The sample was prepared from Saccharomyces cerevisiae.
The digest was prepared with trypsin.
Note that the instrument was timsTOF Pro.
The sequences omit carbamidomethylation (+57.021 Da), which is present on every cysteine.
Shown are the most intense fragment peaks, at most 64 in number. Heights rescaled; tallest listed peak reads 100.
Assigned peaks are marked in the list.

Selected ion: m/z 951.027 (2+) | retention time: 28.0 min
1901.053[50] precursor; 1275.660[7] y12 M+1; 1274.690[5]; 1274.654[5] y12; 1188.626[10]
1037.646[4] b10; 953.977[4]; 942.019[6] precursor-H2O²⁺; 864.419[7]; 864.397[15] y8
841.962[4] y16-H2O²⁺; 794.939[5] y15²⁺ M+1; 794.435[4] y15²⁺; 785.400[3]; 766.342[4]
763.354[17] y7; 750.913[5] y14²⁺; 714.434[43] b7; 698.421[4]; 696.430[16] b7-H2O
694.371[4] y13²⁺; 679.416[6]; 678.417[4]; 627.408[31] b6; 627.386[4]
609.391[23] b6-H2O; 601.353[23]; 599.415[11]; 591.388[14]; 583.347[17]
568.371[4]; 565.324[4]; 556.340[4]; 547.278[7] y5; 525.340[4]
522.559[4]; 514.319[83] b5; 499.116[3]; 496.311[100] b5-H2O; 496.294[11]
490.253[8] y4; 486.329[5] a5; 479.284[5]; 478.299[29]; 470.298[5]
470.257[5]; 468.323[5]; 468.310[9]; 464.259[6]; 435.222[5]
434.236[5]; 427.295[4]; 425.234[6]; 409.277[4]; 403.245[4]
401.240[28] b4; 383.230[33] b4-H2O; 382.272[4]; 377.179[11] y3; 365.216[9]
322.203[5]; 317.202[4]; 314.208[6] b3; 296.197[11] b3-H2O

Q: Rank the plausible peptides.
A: SLISILSPLITSEGLDSR
Reliability: 0.99
Also possible: none close

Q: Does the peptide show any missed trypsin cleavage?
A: The peptide contains none.

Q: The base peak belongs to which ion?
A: The signal at m/z 496.311 corresponds to b5-H2O, namely the first 5 residues (SLISI), charge 1+ after loss of water.

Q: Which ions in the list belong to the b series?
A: b3, b4, b5, b6, b7 and b10.

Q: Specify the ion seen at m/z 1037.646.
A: Assignment for m/z 1037.646: b10, i.e. the first 10 residues (SLISILSPLI), charge 1+.